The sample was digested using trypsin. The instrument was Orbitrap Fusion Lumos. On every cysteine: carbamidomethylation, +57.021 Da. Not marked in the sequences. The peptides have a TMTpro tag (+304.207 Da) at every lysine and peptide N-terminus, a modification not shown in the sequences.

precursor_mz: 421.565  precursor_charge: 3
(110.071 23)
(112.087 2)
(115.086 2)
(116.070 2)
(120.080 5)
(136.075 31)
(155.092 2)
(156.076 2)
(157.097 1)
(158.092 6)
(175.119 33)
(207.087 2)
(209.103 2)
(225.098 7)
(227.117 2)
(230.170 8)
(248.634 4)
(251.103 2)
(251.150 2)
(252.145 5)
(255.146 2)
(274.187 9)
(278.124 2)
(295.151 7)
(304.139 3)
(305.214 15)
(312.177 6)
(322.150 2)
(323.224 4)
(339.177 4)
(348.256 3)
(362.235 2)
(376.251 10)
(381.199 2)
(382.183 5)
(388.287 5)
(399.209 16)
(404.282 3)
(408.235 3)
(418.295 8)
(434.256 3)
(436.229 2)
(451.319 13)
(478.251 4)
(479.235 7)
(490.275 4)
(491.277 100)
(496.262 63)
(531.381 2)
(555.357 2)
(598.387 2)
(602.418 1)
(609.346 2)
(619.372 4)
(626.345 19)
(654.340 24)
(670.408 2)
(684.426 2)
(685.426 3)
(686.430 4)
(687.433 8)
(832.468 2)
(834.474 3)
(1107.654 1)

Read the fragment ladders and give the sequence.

A neutral mass of 1261.673 Da follows from the precursor at m/z 421.565 with charge 3+.

y ladder, read from the C-terminal end, beginning with water plus a proton (19.018):
y1 175.119: +156.101 = R
y2 312.177: +137.058 = H
y3 399.209: +87.032 = S
y4 496.262: +97.053 = P
y5 609.346: +113.084 = L/I
End of the y ladder to MH+: 653.33 = perhaps W + Y, after taking off the terminal +304.21 (order unknown)

Take a proton (1.007) as the start and read the b series from the N-terminus:
b1 376.251: +375.244 = A with the terminal +304.21
b2 491.277: +115.026 = D
b3 654.340: +163.063 = Y

This spectrum was matched to ADYIPSHR, which has a computed mass of 1261.674 Da. These steps cannot tell L from I.

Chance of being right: 99%
Fragment assignments: b2 491.28, y4 496.26, y1 175.12, Imm-Y 136.08, b3 654.34, Imm-H 110.07, a3 626.35, y3 399.21, intact tag 305.21, b1 376.25, y4-NH3 479.24, y2-NH3 295.15, internal SH 225.10, y2 312.18, y1-NH3 158.09, y3-NH3 382.18, y4-H2O 478.25, y4++ 248.63, a1 348.26, internal PSH-H2O 304.14, Imm-R-NH3 112.09, internal PSH 322.15, y3-H2O 381.20, internal SH-H2O 207.09, y5 609.35